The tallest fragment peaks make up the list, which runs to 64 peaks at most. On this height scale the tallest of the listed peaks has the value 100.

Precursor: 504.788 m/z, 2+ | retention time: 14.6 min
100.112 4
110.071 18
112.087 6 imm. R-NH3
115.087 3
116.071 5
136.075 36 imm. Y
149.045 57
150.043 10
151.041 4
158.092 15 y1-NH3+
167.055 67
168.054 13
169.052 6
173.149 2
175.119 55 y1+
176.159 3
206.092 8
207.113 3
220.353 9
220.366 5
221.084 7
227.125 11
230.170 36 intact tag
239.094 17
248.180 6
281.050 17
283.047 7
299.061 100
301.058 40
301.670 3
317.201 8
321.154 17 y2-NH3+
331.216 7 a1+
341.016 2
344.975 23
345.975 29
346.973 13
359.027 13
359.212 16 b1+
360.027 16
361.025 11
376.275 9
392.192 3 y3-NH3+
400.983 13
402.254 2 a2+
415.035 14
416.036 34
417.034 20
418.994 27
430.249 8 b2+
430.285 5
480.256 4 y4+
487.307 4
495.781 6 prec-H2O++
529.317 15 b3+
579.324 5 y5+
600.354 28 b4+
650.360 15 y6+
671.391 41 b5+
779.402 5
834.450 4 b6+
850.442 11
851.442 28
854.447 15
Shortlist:
1) [TMT6plex]-EAVAAYR - 99%
Calculated monoisotopic mass: 1007.5603 Da; Intensity explained: 31%; From protein: Response regulator (DQK91_00685, A0A6P1ZPK3); Residues: 36-42; Order taken from the database: none

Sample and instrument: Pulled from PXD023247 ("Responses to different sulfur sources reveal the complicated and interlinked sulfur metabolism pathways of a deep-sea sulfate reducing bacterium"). The sample was taken from Oceanidesulfovibrio marinus. Experimental condition: run type: fraction series; strain: CS1; material: cells. The protein sample was treated with trypsin for digestion. Instrument: Q Exactive Plus (fragmentation by HCD).